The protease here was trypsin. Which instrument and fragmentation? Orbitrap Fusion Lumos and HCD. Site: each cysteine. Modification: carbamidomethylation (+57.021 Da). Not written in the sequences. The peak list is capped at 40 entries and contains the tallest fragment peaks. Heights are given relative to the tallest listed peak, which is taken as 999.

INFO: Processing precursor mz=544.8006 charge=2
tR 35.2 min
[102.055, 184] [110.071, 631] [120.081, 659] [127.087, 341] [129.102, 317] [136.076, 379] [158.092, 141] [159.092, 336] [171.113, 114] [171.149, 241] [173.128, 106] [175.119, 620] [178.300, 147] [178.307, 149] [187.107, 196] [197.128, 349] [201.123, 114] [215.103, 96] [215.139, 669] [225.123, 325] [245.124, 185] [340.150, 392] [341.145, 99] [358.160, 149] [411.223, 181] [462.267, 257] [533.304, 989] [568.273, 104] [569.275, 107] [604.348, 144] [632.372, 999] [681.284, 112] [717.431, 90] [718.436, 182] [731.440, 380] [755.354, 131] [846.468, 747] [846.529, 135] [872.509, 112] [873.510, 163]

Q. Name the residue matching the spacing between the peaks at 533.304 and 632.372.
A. The gap equals 99.068 and corresponds to valine (V), which has a residue mass of 99.068.

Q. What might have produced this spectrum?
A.
  ELDVVASISR [confident, 99%]

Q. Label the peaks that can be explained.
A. 632.372 (y6), 533.304 (y5), 846.468 (y8), 215.139 (a2), 175.119 (y1), 340.150 (b3-18), 731.440 (y7), 225.123 (b2-18), 462.267 (y4), 187.107 (int. DV-28), 245.124 (y2-17), 102.055 (a1), 358.160 (b3), 158.092 (y1-17), 201.123 (int. SI), 171.113 (int. VA), 173.128 (int. SI-28), 215.103 (int. DV)

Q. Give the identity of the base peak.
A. The ion observed at m/z 632.372 is y6. It represents the last 6 residues (VASISR), charge 1+.

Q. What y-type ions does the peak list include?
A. y1, y4, y5, y6, y7 and y8.

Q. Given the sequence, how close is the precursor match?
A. The m/z should be 544.8009 in theory, so the error is -0.6 ppm.

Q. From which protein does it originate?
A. asparaginase (O3P69_004645, A0AAW0UAH9), residues 427 to 436.